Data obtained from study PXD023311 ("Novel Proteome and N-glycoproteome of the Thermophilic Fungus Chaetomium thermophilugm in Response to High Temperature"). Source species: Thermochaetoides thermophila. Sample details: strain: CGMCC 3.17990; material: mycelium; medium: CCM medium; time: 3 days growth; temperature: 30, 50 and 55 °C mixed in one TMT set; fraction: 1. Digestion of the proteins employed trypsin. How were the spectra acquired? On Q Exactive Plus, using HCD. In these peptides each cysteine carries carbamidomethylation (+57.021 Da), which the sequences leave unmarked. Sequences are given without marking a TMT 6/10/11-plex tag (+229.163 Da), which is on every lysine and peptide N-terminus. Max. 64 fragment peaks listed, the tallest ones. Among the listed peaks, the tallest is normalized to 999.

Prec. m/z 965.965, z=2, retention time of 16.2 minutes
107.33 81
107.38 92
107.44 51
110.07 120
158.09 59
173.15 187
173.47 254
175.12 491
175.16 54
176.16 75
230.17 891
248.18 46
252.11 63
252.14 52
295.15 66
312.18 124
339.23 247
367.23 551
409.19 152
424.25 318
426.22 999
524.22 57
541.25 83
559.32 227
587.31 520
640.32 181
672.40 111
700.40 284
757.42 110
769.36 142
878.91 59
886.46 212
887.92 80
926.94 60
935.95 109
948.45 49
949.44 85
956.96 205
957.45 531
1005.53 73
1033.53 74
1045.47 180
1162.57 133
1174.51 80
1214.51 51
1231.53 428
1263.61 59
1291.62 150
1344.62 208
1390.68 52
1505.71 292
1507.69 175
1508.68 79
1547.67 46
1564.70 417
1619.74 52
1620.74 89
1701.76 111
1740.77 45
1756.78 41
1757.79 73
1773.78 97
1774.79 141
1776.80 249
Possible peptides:
1. HGYIGEFEEVDNHR [0.99]
Mods: only the fixed ones
Calculated mass: 1929.9172 Da
Intensity explained: 80%
Protein match: 40S ribosomal protein S22-like protein (CTHT_0070090, G0SHI0)
Protein positions: 44-57
Species: Chaetomium thermophilum
Interpreted peaks: 110.07 [immonium H], 158.09 [y1-NH3], 175.12 [y1], 230.17 [cleaved tag], 252.11 [internal-NH], 295.15 [y2-NH3], 312.18 [y2], 339.23 [a1], 367.23 [b1], 409.19 [y3-NH3], 424.25 [b2], 426.22 [y3], 524.22 [y4-NH3], 541.25 [y4], 559.32 [a3], 587.31 [b3], 640.32 [y5], 672.40 [a4], 700.40 [b4], 757.42 [b5], 769.36 [y6], 878.91 [b13 2+], 886.46 [b6], 956.96 [prec-H2O 2+], 957.45 [prec-NH3 2+], 1005.53 [a7], 1033.53 [b7], 1045.47 [y8], 1162.57 [b8], 1174.51 [y9], 1214.51 [y10-NH3], 1231.53 [y10], 1263.61 [a9], 1291.62 [b9], 1344.62 [y11], 1390.68 [b10], 1505.71 [b11], 1547.67 [y13-NH3], 1564.70 [y13], 1619.74 [b12], 1620.74 [b12 13C]